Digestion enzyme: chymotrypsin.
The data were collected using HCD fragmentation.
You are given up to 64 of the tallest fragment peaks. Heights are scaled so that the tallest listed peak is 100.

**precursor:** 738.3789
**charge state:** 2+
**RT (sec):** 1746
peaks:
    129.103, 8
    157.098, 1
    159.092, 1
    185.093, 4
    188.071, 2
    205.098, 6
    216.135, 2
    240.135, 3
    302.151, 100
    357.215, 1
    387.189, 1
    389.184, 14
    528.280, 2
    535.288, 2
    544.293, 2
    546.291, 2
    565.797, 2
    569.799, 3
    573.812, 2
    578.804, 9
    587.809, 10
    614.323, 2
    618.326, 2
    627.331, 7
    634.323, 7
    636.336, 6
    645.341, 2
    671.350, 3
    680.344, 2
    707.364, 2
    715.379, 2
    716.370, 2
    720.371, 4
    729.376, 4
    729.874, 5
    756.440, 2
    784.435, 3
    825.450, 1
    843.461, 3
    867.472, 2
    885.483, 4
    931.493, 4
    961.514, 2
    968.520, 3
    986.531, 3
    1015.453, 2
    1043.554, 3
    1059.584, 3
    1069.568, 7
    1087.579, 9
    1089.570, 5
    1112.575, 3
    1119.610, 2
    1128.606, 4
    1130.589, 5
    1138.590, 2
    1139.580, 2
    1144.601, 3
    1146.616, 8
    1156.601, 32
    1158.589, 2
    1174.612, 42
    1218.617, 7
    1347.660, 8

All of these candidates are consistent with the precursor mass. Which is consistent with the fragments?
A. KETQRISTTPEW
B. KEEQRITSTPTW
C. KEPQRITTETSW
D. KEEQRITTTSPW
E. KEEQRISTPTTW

Best fit: D
How many b and y ions does each candidate match? 6 for A, 10 for B, 4 for C, 17 for D and 11 for E.

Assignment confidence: secure, 99%
Annotation: 157.10 (internal-SP-CO), 159.09 (immonium W), 185.09 (internal-SP), 205.10 (y1), 240.14 (b2-H2O), 302.15 (y2), 387.19 (b3), 389.18 (y3), 535.29 (b9-H2O(2+)), 544.29 (b9(2+)), 578.80 (b10-H2O(2+)), 587.81 (b10(2+)), 627.33 (b11-H2O(2+)), 636.34 (b11(2+)), 671.35 (b5), 729.38 (precursor-H2O(2+)), 729.87 (precursor-NH3(2+)), 756.44 (a6), 784.44 (b6), 867.47 (b7-H2O), 885.48 (b7), 961.51 (y8), 968.52 (b8-H2O), 986.53 (b8), 1059.58 (a9), 1069.57 (b9-H2O), 1087.58 (b9), 1089.57 (y9), 1146.62 (a10), 1156.60 (b10-H2O), 1174.61 (b10), 1218.62 (y10), 1347.66 (y11)